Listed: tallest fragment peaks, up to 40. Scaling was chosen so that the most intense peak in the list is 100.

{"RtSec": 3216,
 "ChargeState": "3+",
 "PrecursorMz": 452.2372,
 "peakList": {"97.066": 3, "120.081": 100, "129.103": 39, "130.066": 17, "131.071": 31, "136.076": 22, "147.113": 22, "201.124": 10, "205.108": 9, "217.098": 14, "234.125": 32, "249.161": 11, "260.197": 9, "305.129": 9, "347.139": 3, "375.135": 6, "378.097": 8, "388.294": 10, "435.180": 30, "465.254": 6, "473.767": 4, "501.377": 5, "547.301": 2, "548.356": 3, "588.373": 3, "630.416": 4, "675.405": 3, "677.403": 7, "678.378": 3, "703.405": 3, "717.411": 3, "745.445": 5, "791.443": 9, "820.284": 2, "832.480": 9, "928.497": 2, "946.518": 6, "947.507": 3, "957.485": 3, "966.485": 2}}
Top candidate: NFFNSDEIKLK - confident
Calculated monoisotopic mass: 1353.6929 Da
Error: -2.3 ppm
Share of listed intensity explained: 54%
From protein: Eukaryotic translation initiation factor 2A (PF3D7_1438000, Q8IL87)
Residues: 367-377
Species: Plasmodium falciparum
Order not fixed by the main ion series: N1-F2
Peak labels:
- y1, 147.113
- y2, 260.197
- y3, 388.294
- y4, 501.377
- y5, 630.416
- y6, 745.445
- y7, 832.480
- y8, 946.518
- y8²⁺, 473.767
- y9²⁺, 547.301
- y1-H2O, 129.103
- y8-H2O, 928.497
- y8-NH3²⁺, 465.254
- a2, 234.125
- Imm-F, 120.081

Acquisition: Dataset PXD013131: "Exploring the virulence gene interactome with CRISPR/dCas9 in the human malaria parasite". Sample source (organism): Plasmodium falciparum 3D7. Recorded for this sample: strain: 3D7. Proteolysis: trypsin. The mass spectrometer used was Q Exactive HF-X, with HCD as the fragmentation method.